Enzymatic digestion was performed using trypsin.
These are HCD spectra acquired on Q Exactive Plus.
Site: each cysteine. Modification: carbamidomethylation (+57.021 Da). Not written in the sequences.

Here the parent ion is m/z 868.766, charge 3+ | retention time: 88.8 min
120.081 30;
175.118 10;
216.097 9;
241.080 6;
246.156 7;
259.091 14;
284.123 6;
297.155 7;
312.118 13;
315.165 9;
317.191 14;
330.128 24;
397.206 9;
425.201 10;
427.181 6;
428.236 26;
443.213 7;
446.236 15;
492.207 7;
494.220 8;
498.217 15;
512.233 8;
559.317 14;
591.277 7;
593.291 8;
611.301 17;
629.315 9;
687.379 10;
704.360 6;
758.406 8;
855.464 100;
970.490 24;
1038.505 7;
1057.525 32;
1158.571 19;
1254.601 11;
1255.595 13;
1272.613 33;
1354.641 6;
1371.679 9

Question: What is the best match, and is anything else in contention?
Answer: EEALSVLGADTFVNTSDPAQLEAAR (prob. 99%)

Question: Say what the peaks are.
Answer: 855.464 is y(8)+ | 1272.613 is y(12)+ | 1057.525 is y(10)+ | 120.081 is immonium F | 428.236 is y(8)++ | 970.490 is y(9)+ | 330.128 is b(3)+ | 1158.571 is y(11)+ | 611.301 is b(6)-H2O+ | 446.236 is y(4)+ | 259.091 is b(2)+ | 559.317 is y(5)+ | 317.191 is y(3)+ | 1255.595 is y(12)-NH3+ | 312.118 is b(3)-H2O+ | 1254.601 is y(12)-H2O+ | 687.379 is y(6)+ | 175.118 is y(1)+ | 425.201 is b(4)-H2O+ | 629.315 is b(6)+ | 216.097 is int(NT) | 1371.679 is y(13)+ | 315.165 is int(VNT) | 758.406 is y(7)+ | 512.233 is b(5)-H2O+ | 443.213 is b(4)+ | 246.156 is y(2)+ | 297.155 is int(PAQ) | 241.080 is b(2)-H2O+ | 284.123 is int(DPA)

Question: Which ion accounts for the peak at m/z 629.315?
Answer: mz=629.315; ion=b(6)+; description=the first 6 residues (EEALSV), charge 1+

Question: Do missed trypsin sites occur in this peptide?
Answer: Missed sites: 0.

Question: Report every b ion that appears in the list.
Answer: b2, b3, b4 and b6.

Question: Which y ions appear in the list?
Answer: y1, y2, y3, y4, y5, y6, y7, y8, y9, y10, y11, y12 and y13.